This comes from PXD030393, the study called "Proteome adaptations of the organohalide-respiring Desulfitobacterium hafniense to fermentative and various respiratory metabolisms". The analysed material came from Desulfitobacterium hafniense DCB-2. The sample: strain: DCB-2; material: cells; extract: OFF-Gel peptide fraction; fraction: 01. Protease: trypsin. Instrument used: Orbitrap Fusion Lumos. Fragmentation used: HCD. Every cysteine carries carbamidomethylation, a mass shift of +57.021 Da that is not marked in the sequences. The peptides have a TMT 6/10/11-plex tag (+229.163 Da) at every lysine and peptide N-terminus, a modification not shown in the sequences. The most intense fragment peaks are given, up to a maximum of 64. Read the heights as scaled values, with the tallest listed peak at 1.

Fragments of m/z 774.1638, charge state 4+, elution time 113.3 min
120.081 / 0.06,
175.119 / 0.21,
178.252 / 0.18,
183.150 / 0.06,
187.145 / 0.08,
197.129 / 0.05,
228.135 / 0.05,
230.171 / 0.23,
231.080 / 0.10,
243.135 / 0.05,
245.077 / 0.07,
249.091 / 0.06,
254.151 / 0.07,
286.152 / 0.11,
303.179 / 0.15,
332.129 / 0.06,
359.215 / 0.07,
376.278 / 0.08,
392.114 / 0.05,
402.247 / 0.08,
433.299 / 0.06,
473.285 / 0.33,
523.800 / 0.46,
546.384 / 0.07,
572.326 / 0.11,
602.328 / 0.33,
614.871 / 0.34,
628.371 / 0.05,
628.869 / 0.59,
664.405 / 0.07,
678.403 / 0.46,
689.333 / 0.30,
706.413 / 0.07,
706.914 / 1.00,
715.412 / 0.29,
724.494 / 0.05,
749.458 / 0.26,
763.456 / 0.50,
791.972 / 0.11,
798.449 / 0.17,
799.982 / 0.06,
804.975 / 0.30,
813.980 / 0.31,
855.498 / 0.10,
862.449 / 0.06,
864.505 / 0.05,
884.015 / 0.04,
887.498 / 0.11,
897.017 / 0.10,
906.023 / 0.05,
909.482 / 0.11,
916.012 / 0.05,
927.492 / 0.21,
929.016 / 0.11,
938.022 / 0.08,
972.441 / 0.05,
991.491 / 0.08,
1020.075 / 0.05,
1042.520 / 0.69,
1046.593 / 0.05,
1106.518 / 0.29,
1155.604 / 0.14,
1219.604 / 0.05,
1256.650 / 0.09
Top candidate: ENTDKPIVGLTM(+15.99)TIDEM(+15.99)LEAVQR
Estimated probability: 0.99
Not ruled out: none close
PTMs: oxidation on M12 and oxidation on M17; Theoretical neutral mass: 3092.6139 Da; Bond coverage: 20 of 22; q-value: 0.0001; Species: Desulfitobacterium hafniense
Matched peaks: 175.119 y1, 228.135 int(VQ), 230.171 whole tag, 231.080 int(TM(+15.99)-18), 243.135 int(LE), 245.077 int(DE), 249.091 int(TM(+15.99)), 286.152 y2-17, 303.179 y2, 359.215 b1, 392.114 int(DEM(+15.99)), 402.247 y3, 473.285 y4, 523.800 b5^2+, 572.326 b6^2+, 602.328 y5, 628.869 b7^2+, 678.403 b8^2+, 689.333 b4, 706.914 b9^2+, 715.412 y6, 763.456 b10^2+, 798.449 y7-64, 804.975 b11-18^2+, 813.980 b11^2+, 862.449 y7, 887.498 b12^2+, 927.492 y8-64, 929.016 b13-18^2+, 938.022 b13^2+, 991.491 y8, 1042.520 y9-64, 1046.593 b5, 1106.518 y9, 1155.604 y10-64, 1219.604 y10, 1256.650 y11-64